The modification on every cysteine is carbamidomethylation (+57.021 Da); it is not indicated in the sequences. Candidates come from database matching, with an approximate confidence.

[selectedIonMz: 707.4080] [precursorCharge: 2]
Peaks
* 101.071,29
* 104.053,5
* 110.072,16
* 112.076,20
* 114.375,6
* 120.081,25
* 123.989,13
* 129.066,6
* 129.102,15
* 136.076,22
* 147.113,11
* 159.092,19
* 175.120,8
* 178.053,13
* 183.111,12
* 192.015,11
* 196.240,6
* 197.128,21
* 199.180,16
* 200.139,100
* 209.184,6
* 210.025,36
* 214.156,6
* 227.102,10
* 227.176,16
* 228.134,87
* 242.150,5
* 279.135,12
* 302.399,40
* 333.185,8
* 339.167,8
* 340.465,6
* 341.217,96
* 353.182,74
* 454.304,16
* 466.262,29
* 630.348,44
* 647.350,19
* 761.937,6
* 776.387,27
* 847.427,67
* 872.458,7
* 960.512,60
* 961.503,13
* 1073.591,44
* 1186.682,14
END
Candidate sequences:
1) NILLLAESNLASR [0.99]
Modifications: none
Chemical formula: C61H108N18O20
Theoretical neutral mass: 1412.7987 Da
Explained intensity: 51%
What each peak is:
y1 175.120
y3 333.185
y6 647.350
y7 776.387
y8 847.427
y9 960.512
y10 1073.591
y11 1186.682
b2 228.134
b3 341.217
b4 454.304
a2 200.139
internal IL-CO 199.180
internal IL 227.176

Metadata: Protein digestion was performed with trypsin. The peptides were measured on Orbitrap Fusion. These are deconvoluted peaks, so an ion of higher charge, the precursor included, can appear at its 1+ m/z.